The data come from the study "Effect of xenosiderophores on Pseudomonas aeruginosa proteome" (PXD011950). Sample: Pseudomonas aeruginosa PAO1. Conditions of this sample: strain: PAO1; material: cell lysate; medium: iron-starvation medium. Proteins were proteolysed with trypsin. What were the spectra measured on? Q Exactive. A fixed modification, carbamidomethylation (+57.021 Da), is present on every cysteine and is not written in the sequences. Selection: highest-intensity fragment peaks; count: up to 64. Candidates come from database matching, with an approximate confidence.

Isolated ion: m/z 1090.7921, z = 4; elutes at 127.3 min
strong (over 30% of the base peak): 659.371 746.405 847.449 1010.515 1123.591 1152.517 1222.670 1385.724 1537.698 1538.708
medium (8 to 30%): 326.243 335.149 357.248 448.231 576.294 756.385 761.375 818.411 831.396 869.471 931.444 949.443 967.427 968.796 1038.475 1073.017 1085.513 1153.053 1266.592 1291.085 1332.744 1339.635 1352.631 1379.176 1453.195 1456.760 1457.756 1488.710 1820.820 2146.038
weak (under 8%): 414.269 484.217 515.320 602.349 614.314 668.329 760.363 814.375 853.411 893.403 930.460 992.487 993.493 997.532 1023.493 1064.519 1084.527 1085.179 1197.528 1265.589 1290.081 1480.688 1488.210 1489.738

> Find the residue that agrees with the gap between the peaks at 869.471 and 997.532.
gap=128.061; residue=glutamine (Q); residue mass=128.059

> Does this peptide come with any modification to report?
No.

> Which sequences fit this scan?
- LLVWDEIQQGEGAEHDPQVYSGPQNLAYVIYTSGSTGLPK	firm

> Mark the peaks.
b3	326.24
y3	357.25
y4	414.27
y5	515.32
y6	602.35
y7	659.37
y8	746.41
b6	756.39
y9	847.45
b15(2+)	853.41
b7	869.47
y10-H2O	992.49
y10-NH3	993.49
b8	997.53
y10	1010.52
b18(2+)	1023.49
b19(2+)	1073.02
y11	1123.59
y12	1222.67
b23-NH3(2+)	1266.59
y13	1385.72
y14	1456.76
y14 13C	1457.76
b27(2+)	1488.21
b27(2+) 13C	1488.71
b16	1820.82

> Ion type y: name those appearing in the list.
y3, y4, y5, y6, y7, y8, y9, y10, y11, y12, y13 and y14.